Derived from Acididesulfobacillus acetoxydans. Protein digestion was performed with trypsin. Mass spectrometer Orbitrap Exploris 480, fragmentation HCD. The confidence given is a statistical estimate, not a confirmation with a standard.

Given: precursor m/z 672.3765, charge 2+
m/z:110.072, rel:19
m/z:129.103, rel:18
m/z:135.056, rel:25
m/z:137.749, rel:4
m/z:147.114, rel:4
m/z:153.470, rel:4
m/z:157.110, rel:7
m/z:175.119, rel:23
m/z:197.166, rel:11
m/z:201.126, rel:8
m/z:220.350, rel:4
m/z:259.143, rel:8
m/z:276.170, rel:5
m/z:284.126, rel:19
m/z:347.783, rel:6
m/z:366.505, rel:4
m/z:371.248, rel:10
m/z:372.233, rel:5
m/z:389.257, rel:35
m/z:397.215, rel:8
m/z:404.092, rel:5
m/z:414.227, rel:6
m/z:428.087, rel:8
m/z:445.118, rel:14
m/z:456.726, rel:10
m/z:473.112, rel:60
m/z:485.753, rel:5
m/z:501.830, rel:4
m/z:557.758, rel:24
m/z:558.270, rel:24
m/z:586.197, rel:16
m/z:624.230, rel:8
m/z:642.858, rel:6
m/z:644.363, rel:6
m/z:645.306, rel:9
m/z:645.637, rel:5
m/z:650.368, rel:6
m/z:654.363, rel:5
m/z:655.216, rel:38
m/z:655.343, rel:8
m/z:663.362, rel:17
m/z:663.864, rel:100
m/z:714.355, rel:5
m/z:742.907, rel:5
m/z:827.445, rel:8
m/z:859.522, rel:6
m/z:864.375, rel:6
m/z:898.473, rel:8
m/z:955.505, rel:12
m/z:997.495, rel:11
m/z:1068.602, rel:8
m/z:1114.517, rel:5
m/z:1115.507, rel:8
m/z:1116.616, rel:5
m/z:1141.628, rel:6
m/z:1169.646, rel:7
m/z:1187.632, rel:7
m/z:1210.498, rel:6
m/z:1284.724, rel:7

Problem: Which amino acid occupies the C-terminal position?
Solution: Arginine (R)

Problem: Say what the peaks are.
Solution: 663.864: prec-NH3^2 | 389.257: y3 | 175.119: y1 | 663.362: prec-H2O^2 | 955.505: b10 | 371.248: y3-H2O | 827.445: b8 | 259.143: y2-NH3 | 898.473: b9 | 1068.602: b11 | 1169.646: b12 | 1187.632: y12 | 157.110: y1-H2O | 859.522: y9 | 414.227: b8^2 | 1116.616: y11 | 276.170: y2 | 714.355: b7 | 372.233: y3-NH3

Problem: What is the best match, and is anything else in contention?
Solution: RAQESAALAGITR, 99%